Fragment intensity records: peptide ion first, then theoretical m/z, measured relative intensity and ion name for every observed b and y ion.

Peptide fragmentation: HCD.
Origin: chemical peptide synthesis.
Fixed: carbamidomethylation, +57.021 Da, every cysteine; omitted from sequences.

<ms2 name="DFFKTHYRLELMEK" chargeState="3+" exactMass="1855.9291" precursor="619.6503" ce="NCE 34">
<mz_array>147.1128 263.1026 407.1959 410.1711 459.7575 520.2800 541.2892 548.2722 604.8142 609.8186 639.3137 649.3225 660.3425 669.3355 724.3900 725.8775 762.4066 791.3978 797.9241 855.9191 918.5077 1081.5710 1218.6300 1319.6776</mz_array>
<intensity_array>999 400 90 40 30 90 70 50 20 230 40 20 659 290 410 260 40 90 420 50 20 60 20 50</intensity_array>
<ion>"y1" "b2" "y3" "b3" "y7++" "y4" "y8++" "b8++" "b9++" "y9++" "b5" "y5" "y10++" "b10++" "y11++" "b11++" "y6" "b12++" "y12++" "b13++" "y7" "y8" "y9" "y10"</ion>
</ms2>

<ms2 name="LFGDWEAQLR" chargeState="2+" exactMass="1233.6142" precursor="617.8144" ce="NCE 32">
<mz_array>175.1190 261.1598 288.2030 318.1812 401.7140 416.2616 433.2082 487.2987 561.2723 616.3413 802.4206 917.4476 974.4690 1121.5375</mz_array>
<intensity_array>90 170 50 40 20 60 40 250 20 260 380 120 999 180</intensity_array>
<ion>"y1" "b2" "y2" "b3" "y6++" "y3" "b4" "y4" "y9++" "y5" "y6" "y7" "y8" "y9"</ion>
</ms2>

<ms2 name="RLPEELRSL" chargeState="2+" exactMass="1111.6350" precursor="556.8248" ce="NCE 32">
<mz_array>219.1339 270.1924 375.2350 422.2322 447.7614 488.3191 491.2774 496.2878 617.3617 625.3304 738.4145 843.4570 956.5411</mz_array>
<intensity_array>200 300 200 200 599 799 100 300 200 999 200 899 400</intensity_array>
<ion>"y2" "b2" "y3" "y7++" "b7++" "y4" "b8++" "b4" "y5" "b5" "b6" "y7" "y8"</ion>
</ms2>

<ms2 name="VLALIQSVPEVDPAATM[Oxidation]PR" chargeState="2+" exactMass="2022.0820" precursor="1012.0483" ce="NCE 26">
<mz_array>272.1717 284.1969 397.2809 419.2071 510.3650 520.2548 638.4236 725.4556 759.3818 824.5240 874.4088 973.4772 1199.5725 1298.6409 1385.6730 1513.7316</mz_array>
<intensity_array>20 70 130 20 90 20 60 50 140 90 70 20 999 60 90 60</intensity_array>
<ion>"y2" "b3" "b4" "y3" "b5" "y4" "b6" "b7" "y7" "b8" "y8" "y9" "y11" "y12" "y13" "y14"</ion>
</ms2>

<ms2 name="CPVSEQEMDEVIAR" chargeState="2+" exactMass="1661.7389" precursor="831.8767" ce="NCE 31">
<mz_array>175.1190 246.1561 258.0907 357.1591 359.2401 444.1911 458.3085 573.2337 587.3511 702.3781 751.8614 833.4186 962.4612 1090.5198 1219.5624 1306.5944 1405.6627</mz_array>
<intensity_array>200 150 150 959 50 130 80 80 240 160 180 290 350 400 300 999 160</intensity_array>
<ion>"y1" "y2" "b2" "b3" "y3" "b4" "y4" "b5" "y5" "y6" "y13++" "y7" "y8" "y9" "y10" "y11" "y12"</ion>
</ms2>

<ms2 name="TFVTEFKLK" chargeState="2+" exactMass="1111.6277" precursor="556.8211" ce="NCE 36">
<mz_array>147.1128 249.1234 260.1969 348.1918 383.2289 388.2918 432.7631 449.2395 535.3602 664.4028 765.4505 864.5189</mz_array>
<intensity_array>290 999 220 60 20 230 20 100 320 200 819 829</intensity_array>
<ion>"y1" "b2" "y2" "b3" "y6++" "y3" "y7++" "b4" "y4" "y5" "y6" "y7"</ion>
</ms2>

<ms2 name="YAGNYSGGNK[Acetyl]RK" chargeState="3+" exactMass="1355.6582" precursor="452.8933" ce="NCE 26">
<mz_array>147.1128 235.1077 292.1292 351.2063 394.7223 406.1721 476.2540 533.2755 561.7861 597.3047 644.3839 701.4053 788.4373 951.5007</mz_array>
<intensity_array>10 130 10 30 80 10 120 70 999 719 20 90 110 30</intensity_array>
<ion>"y1" "b2" "b3" "y6++" "y7++" "b4" "y8++" "y9++" "y10++" "y11++" "y5" "y6" "y7" "y8"</ion>
</ms2>

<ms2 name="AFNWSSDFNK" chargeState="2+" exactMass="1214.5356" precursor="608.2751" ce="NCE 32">
<mz_array>147.1128 219.1128 261.1557 333.1557 408.2242 442.2009 519.2350 523.2511 610.2831 697.3151 883.3945 997.4374 1144.5059</mz_array>
<intensity_array>120 559 270 330 260 30 30 130 370 999 490 480 10</intensity_array>
<ion>"y1" "b2" "y2" "b3" "y3" "y7++" "b4" "y4" "y5" "y6" "y7" "y8" "y9"</ion>
</ms2>

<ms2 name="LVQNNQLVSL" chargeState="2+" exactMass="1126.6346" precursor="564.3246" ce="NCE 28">
<mz_array>132.1019 213.1598 219.1339 318.2024 341.2183 455.2613 569.3042 697.3628 810.4468 909.5153 996.5472</mz_array>
<intensity_array>280 80 999 60 50 70 70 370 260 100 40</intensity_array>
<ion>"y1" "b2" "y2" "y3" "b3" "b4" "b5" "b6" "b7" "b8" "b9"</ion>
</ms2>

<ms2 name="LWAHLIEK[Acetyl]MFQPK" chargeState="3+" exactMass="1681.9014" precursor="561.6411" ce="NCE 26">
<mz_array>244.1656 300.1707 325.6702 372.2242 410.7229 432.2423 475.2442 508.2667 517.2951 519.2925 621.3508 650.3331 656.8577 692.3763 734.4348 785.4160 820.4386 863.4774 949.4811 1033.5829 1062.5652 1175.6493</mz_array>
<intensity_array>619 170 30 110 140 40 60 150 360 480 300 589 310 929 250 999 330 190 300 220 170 180</intensity_array>
<ion>"y2" "b2" "y5++" "y3" "y6++" "b7++" "y7++" "b4" "b8++" "y4" "b5" "y5" "y10++" "y11++" "b6" "y12++" "y6" "b7" "y7" "b8" "y8" "y9"</ion>
</ms2>

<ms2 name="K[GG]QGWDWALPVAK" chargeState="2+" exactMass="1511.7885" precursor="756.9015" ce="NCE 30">
<mz_array>147.1128 218.1499 371.2037 414.2711 428.2252 527.3552 598.3923 614.3045 729.3315 784.4716 899.4985 915.4108 986.4479 1085.5779 1099.5320 1142.5994 1270.6578 1295.6531</mz_array>
<intensity_array>90 270 190 999 80 180 90 80 130 140 190 60 150 120 280 639 70 40</intensity_array>
<ion>"y1" "y2" "b2" "y4" "b3" "y5" "y6" "b4" "b5" "y7" "y8" "b6" "b7" "y9" "b8" "y10" "y11" "b10"</ion>
</ms2>